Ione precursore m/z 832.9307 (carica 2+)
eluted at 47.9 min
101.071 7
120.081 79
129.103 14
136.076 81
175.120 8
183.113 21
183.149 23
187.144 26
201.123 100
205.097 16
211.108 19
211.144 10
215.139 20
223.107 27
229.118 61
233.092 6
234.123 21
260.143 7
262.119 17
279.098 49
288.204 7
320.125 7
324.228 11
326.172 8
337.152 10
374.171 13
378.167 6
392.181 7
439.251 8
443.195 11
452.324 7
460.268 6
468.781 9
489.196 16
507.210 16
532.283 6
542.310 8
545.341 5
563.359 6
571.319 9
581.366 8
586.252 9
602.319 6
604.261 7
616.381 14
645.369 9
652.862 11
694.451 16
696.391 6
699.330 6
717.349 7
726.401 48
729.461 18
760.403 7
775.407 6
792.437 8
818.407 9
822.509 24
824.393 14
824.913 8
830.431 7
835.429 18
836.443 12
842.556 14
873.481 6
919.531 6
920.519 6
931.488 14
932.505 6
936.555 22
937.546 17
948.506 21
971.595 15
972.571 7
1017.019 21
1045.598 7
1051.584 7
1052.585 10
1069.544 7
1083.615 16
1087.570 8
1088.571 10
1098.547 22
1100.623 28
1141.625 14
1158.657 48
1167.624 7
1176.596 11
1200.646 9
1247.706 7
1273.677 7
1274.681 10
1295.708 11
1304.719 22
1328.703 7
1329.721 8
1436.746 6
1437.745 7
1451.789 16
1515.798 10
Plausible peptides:
1) EVYDPILKELQNFG (0.99)
Chemical formula: C77H117N17O24; Monoisotopic mass: 1663.8457 Da; Precursor error: +0.7 ppm; Precursor neutral mass: 1663.847 Da; Specificity: one end was not made by the enzyme
Explained peaks: 101.071 -> imm. Q | 120.081 -> imm. F | 136.076 -> imm. Y | 183.149 -> internal-PI-CO | 201.123 -> a2 | 205.097 -> y2-H2O | 211.108 -> b2-H2O | 211.144 -> internal-PI | 223.107 -> y2 | 229.118 -> b2 | 234.123 -> internal-NF-CO | 262.119 -> internal-NF | 279.098 -> internal-YD | 320.125 -> y3-NH3 | 324.228 -> internal-PIL | 326.172 -> internal-DPI | 337.152 -> y3 | 374.171 -> b3-H2O | 378.167 -> internal-VYD | 392.181 -> b3 | 452.324 -> internal-PILK | 489.196 -> b4-H2O | 507.210 -> b4 | 571.319 -> y10-NH3++ | 581.366 -> internal-PILKE | 586.252 -> b5-H2O | 604.261 -> b5 | 694.451 -> internal-PILKEL | 699.330 -> b6-H2O | 717.349 -> b6 | 818.407 -> y7-NH3 | 830.431 -> b7 | 835.429 -> y7 | 931.488 -> y8-NH3 | 948.506 -> y8 | 1069.544 -> b9-H2O | 1087.570 -> b9 | 1088.571 -> b9 M+1 | 1141.625 -> y10-NH3 | 1158.657 -> y10 | 1200.646 -> b10 | 1273.677 -> y11 | 1274.681 -> y11 M+1 | 1328.703 -> b11 | 1436.746 -> y12 | 1437.745 -> y12 M+1

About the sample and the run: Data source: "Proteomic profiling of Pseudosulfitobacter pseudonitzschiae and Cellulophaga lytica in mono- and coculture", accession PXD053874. Organisms in this study: Cellulophaga lytica and Pseudosulfitobacter pseudonitzschiae. Sample conditions: material: cells from agar colonies; medium: RMAR agar (1.2% agar). Digestion was done with trypsin. Instrument: Orbitrap Exploris 480 (fragmentation by HCD).